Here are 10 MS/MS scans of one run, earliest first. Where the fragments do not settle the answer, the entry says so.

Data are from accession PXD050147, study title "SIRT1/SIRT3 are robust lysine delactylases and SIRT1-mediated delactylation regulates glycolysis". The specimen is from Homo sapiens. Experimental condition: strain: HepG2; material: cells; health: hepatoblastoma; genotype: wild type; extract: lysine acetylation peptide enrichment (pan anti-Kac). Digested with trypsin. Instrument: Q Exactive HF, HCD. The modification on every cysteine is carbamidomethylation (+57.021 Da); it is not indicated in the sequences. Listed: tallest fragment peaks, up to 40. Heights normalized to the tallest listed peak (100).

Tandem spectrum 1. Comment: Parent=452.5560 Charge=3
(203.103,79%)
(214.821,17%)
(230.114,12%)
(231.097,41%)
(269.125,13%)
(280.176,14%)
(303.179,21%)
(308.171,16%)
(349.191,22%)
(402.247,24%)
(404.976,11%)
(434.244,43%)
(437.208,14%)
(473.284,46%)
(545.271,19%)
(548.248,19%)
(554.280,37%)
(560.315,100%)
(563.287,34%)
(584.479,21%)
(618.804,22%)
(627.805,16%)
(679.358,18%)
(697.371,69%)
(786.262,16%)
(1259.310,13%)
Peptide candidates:
* TEEEK[Acetyl]HSAVQR	firm, 99%
Theoretical neutral mass: 1354.6477 Da; Cleavages seen: 8 of 10; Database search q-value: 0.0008; Taxon: Homo sapiens; Residues the ladder does not order: Q10-R11
Ions assigned: 303.179 [y2], 402.247 [y3], 473.284 [y4], 560.315 [y5], 697.371 [y6], 349.191 [y6++], 434.244 [y7++], 563.287 [y9++], 627.805 [y10++], 231.097 [b2], 679.358 [y6-H2O], 554.280 [y9-H2O++], 618.804 [y10-H2O++], 203.103 [a2], 280.176 [int K[Acetyl]H-CO], 308.171 [int K[Acetyl]H]

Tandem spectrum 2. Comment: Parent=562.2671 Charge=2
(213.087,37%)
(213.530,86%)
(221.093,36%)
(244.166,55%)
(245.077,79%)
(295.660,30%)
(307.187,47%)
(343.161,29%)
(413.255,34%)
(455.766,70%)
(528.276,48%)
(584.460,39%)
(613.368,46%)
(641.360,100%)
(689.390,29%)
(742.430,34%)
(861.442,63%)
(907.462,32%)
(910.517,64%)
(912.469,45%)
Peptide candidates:
* K[Acetyl]KNDIYGED	fair, 80%
* KK[Acetyl]NDIYGED	speculative, 15%
The site of the modification is ambiguous.
Taxon: Homo sapiens
Ions assigned (top candidate): 413.255 [b3], 528.276 [b4], 641.360 [b5], 861.442 [b7], 245.077 [y2-H2O], 613.368 [a5], 343.161 [int NDI]

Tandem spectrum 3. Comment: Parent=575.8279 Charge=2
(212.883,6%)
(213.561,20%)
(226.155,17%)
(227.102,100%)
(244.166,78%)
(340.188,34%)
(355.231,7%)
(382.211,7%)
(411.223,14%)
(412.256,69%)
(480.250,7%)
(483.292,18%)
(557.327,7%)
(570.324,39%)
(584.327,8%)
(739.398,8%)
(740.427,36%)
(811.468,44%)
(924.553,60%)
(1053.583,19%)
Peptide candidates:
* PELAK[Acetyl]SAPAPK	firm, 99%
Theoretical neutral mass: 1149.6394 Da; Cleavages seen: 7 of 10; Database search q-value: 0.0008; Taxon: Homo sapiens; Residues the ladder does not order: P1-E2, P8-A9, P10-K11
Ions assigned: 244.166 [y2], 412.256 [y4], 483.292 [y5], 570.324 [y6], 740.427 [y7], 811.468 [y8], 924.553 [y9], 227.102 [b2], 340.188 [b3], 411.223 [b4], 739.398 [b7], 226.155 [y2-H2O], 355.231 [int LAK[Acetyl]]

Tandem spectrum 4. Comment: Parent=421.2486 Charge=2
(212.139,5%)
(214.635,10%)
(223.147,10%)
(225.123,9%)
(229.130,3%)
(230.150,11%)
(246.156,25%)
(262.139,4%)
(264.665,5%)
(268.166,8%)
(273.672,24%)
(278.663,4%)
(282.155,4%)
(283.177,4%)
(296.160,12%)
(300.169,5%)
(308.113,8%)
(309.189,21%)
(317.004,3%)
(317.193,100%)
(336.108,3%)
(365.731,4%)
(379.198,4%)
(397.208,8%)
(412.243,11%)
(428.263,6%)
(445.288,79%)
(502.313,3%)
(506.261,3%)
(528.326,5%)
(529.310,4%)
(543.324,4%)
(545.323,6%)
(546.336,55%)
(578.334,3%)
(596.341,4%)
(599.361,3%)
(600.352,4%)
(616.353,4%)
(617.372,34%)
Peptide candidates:
* [Gln->pyro-Glu]-QLATKAAR	firm, 99%
Theoretical neutral mass: 840.4818 Da; Cleavages seen: 6 of 7; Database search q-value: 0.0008; Residues the ladder does not order: A7-R8
Ions assigned: 246.156 [y2], 317.193 [y3], 445.288 [y4], 223.147 [y4++], 546.336 [y5], 273.672 [y5++], 617.372 [y6], 309.189 [y6++], 365.731 [y7++], 225.123 [b2], 296.160 [b3], 397.208 [b4], 596.341 [b6], 229.130 [y2-NH3], 300.169 [y3-NH3], 428.263 [y4-NH3], 214.635 [y4-NH3++], 528.326 [y5-H2O], 529.310 [y5-NH3], 264.665 [y5-H2O++], 599.361 [y6-H2O], 600.352 [y6-NH3], 379.198 [b4-H2O], 578.334 [b6-H2O], 268.166 [a3], 412.243 [parent-H2O++], 212.139 [int TK-H2O], 230.150 [int TK]

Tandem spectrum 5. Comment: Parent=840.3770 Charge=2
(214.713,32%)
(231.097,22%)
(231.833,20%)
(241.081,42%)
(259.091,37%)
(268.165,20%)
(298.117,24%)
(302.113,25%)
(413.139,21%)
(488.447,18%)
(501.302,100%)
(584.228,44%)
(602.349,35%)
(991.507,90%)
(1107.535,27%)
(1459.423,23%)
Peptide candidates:
* EEEWDPEYTPK[Acetyl]SK	fair, 75%
* EEEWDPEYTPKSK[Acetyl]	speculative, 15%
The site of the modification is ambiguous.
Ions assigned (top candidate): 501.302 [y4], 602.349 [y5], 991.507 [y8], 259.091 [b2], 241.081 [b2-H2O], 231.097 [a2], 268.165 [int PK[Acetyl]], 302.113 [int WD]

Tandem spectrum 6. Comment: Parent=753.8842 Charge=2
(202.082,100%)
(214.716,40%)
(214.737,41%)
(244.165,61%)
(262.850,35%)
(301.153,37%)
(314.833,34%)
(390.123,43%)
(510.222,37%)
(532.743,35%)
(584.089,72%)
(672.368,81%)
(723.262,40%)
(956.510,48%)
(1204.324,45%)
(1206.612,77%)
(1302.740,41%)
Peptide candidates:
* SNVSYK[Acetyl]NPSLMPK	good, 90%
Theoretical neutral mass: 1505.7548 Da; Cleavages seen: 5 of 12; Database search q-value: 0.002; Taxon: Homo sapiens; Residues the ladder does not order: S1-N2, S4-Y5, K6-N7, P8-M11, P12-K13
Ions assigned: 244.165 [y2], 672.368 [y6], 956.510 [y8], 1206.612 [y10], 202.082 [b2], 301.153 [b3]

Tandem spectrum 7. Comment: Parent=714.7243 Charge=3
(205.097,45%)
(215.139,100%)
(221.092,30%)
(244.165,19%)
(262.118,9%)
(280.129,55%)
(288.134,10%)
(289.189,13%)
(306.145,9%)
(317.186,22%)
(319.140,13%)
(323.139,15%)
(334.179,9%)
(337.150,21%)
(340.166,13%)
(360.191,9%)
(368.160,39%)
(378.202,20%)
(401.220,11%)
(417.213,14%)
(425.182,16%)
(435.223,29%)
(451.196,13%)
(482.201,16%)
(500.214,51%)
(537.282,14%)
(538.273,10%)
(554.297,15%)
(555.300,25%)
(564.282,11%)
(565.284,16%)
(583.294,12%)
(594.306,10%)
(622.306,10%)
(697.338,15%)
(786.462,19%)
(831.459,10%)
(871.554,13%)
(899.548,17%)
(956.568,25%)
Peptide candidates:
* K[Acetyl]PRPPPALGPEETSASAGLPK	good, 90%
Theoretical neutral mass: 2141.1481 Da; Cleavages seen: 5 of 20; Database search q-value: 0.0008; Taxon: Homo sapiens; Residues the ladder does not order: K1-A7, P10-E12, T13-L19, P20-K21
Ions assigned: 244.165 [y2], 831.459 [y9], 622.306 [y13++], 786.462 [b7], 899.548 [b8], 956.568 [b9], 871.554 [a8]

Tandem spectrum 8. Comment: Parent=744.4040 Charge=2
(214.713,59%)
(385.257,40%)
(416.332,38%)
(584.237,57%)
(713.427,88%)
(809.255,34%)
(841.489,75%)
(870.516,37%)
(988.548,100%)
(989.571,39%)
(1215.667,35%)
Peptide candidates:
* NGTGGLFQGK[Acetyl]TPLR	good, 90%
Theoretical neutral mass: 1486.7892 Da; Cleavages seen: 5 of 13; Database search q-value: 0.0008; Taxon: Homo sapiens; Residues the ladder does not order: N1-T3, G4-L6, G9-T11, P12-R14
Ions assigned: 385.257 [y3], 713.427 [y6], 841.489 [y7], 988.548 [y8], 1215.667 [y11]

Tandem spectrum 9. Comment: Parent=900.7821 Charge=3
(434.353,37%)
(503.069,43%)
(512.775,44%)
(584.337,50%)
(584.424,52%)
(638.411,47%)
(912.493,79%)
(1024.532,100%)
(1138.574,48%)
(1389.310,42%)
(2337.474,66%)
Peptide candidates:
* SSK[Acetyl]GGPGSAVSPYPTFNPSSDVAALHK	tentative, 60%
Ions assigned: 1024.532 [y10], 512.775 [y10++], 1138.574 [y11]

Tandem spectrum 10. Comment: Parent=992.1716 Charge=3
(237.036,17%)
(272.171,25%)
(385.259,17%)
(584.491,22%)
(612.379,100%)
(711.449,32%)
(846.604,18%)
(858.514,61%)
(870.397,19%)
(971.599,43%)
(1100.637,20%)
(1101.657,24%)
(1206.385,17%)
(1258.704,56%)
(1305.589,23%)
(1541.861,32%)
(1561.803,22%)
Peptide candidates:
* YGGPPPDSVYSGQQPSVGTEIFVGK[Acetyl]IPR	good, 90%
Theoretical neutral mass: 2973.4872 Da; Cleavages seen: 10 of 27; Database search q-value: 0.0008; Taxon: Homo sapiens; Residues the ladder does not order: Y1-V9, Y10-Q14, P15-V17, G18-T19, G24-K25, P27-R28
Ions assigned: 272.171 [y2], 385.259 [y3], 612.379 [y5], 711.449 [y6], 858.514 [y7], 971.599 [y8], 1100.637 [y9], 1258.704 [y11], 1541.861 [y14], 870.397 [b9]